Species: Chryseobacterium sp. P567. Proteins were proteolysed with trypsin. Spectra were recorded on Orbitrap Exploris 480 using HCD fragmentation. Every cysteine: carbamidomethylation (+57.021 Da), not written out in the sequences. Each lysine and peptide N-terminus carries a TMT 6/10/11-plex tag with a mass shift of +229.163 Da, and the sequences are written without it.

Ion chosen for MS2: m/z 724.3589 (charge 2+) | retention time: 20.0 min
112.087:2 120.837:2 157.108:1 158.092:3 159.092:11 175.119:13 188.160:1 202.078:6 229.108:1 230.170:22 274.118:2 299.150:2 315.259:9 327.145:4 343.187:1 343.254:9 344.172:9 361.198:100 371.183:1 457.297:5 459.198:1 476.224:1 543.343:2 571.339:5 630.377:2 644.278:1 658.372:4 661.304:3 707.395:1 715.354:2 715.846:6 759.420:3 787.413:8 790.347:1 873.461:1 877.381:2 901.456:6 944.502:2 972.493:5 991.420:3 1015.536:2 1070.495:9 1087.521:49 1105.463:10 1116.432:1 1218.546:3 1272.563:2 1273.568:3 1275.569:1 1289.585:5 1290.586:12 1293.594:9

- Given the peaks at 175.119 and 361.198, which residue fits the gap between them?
  It works out to 186.079, which fits tryptophan (W) (residue mass 186.079).

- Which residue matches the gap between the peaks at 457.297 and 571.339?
  That is a gap of 114.042, so it matches asparagine (N) (residue mass 114.043).

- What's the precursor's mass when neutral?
  Taking the proton mass 1.00728 off the m/z and then multiplying by 2 gives 1446.703 Da.

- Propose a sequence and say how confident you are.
  INNSENADWR (confidence 99%)

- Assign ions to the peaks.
  175.119 y1, 361.198 y2, 476.224 y3, 661.304 y5, 790.347 y6, 877.381 y7, 991.420 y8, 1105.463 y9, 343.254 b1, 457.297 b2, 571.339 b3, 658.372 b4, 787.413 b5, 901.456 b6, 972.493 b7, 1087.521 b8, 157.108 y1-H2O, 158.092 y1-NH3, 343.187 y2-H2O, 344.172 y2-NH3, 459.198 y3-NH3, 644.278 y5-NH3, 1070.495 b8-NH3, 315.259 a1, 543.343 a3, 630.377 a4, 759.420 a5, 873.461 a6, 944.502 a7, 715.354 precursor-H2O++, 715.846 precursor-NH3++, 112.087 imm R-NH3, 159.092 imm W, 230.170 whole tag